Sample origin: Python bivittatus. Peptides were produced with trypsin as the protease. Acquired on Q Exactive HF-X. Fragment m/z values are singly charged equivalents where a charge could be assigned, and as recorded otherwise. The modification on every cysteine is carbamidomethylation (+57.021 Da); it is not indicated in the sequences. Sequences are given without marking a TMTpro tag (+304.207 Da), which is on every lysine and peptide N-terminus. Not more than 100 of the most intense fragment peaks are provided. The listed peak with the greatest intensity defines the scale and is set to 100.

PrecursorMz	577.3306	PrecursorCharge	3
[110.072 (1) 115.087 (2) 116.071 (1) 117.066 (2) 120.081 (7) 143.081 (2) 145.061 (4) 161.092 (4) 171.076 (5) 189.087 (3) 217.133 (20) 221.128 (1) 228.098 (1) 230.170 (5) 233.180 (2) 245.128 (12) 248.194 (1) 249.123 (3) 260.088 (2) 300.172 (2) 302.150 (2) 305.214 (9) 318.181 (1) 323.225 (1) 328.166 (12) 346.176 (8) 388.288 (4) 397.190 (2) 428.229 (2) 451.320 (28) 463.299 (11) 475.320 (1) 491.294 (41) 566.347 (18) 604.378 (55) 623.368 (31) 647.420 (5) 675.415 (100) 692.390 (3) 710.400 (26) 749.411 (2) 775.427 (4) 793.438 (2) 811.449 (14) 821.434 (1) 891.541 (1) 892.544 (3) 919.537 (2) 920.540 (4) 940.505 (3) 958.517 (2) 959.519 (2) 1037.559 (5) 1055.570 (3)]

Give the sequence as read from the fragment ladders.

From precursor m/z 577.3306 and charge 3+, the neutral mass comes to 1728.970 Da.

The y ladder begins at 19.018 (water plus a proton) and is read from the C-terminus:
y1 451.320: +432.302 = K(+304.21)
y2 566.347: +115.027 = D
y3 623.368: +57.021 = G
y4 710.400: +87.032 = S
y5 811.449: +101.049 = T
y6 958.517: +147.068 = F
y7 1055.570: +97.053 = P
MH+ minus the last y ion: 674.41 = residues not identified by this step

b ladder from the N-terminus, baseline proton = 1.007:
b1 491.294: +490.287 = W with the terminal +304.21
b2 604.378: +113.084 = L/I
b3 675.415: +71.037 = A
b5 919.537: +244.122 = a mass that would fit F + P, or L/I + M

The peptide in the match is WIAPFTSGDK, at 1728.970 Da by calculation. These steps cannot tell L from I.

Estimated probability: 99%
Explained peaks: y1+ 451.320 | y2+ 566.347 | y3+ 623.368 | y4+ 710.400 | y5+ 811.449 | y6+ 958.517 | y7+ 1055.570 | b1+ 491.294 | b2+ 604.378 | b3+ 675.415 | b5+ 919.537 | y4-H2O+ 692.390 | y5-H2O+ 793.438 | y6-H2O+ 940.505 | y7-H2O+ 1037.559 | a1+ 463.299 | a3+ 647.420 | a5+ 891.541 | int. SG-CO 117.066 | int. SG 145.061 | int. TS-CO 161.092 | int. TS-H2O 171.076 | int. TS 189.087 | int. PF-CO 217.133 | int. FT-CO 221.128 | int. PF 245.128 | int. FT 249.123 | int. SGD 260.088 | int. PFT-H2O 328.166 | int. PFT 346.176 | Imm-F 120.081 | tag ion 305.214